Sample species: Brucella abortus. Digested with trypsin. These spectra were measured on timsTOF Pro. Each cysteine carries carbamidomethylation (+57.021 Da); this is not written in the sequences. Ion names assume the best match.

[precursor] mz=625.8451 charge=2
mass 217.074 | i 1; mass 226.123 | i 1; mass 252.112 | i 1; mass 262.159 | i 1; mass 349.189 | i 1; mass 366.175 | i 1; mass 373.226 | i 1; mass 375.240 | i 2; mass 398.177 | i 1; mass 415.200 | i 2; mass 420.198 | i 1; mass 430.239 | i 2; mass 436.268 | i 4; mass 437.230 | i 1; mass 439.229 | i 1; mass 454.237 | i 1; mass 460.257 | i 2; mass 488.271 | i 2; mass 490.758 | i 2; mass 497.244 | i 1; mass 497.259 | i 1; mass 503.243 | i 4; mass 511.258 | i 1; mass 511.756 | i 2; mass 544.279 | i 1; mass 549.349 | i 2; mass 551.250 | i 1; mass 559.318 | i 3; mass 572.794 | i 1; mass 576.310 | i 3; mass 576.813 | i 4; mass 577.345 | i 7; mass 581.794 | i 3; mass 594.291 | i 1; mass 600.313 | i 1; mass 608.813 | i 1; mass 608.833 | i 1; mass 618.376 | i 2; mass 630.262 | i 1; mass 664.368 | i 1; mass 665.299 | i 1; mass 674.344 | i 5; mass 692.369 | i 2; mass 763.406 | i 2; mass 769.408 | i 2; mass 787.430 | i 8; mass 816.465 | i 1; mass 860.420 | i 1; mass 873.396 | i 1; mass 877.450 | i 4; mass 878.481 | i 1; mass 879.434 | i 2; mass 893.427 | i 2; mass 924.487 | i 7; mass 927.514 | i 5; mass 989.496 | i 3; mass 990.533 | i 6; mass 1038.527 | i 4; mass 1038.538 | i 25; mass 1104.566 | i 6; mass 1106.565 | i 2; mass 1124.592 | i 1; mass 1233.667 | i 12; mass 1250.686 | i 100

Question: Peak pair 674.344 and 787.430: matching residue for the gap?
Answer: The gap amounts to 113.086; the matching residue is leucine or isoleucine (L/I) at residue mass 113.084.

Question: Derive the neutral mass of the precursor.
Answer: (m/z − 1.00728) × 2 = 1249.676 Da.

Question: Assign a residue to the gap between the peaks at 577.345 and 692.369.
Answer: They sit 115.024 apart, and that matches aspartate (D) (residue mass 115.027).

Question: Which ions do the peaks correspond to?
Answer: y5 559.318, y6 674.344, y7 787.430, y8 924.487, y9 1038.538, y10++ 576.310, b5 577.345, b6 692.369, b7 763.406, b8 877.450, b8++ 439.229, b9 990.533, b10 1104.566, y8-NH3++ 454.237, y9-NH3++ 511.258, b8-NH3 860.420, b10-NH3++ 544.279, a5 549.349, prec 1250.686, int(HLD) 366.175

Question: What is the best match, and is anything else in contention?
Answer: VLNHLDANLNK
Match confidence: 99%

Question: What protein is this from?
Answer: Peptidase, M20/M25/M40 family (BruAb1_0118, Q57FQ0), residues 9 to 19.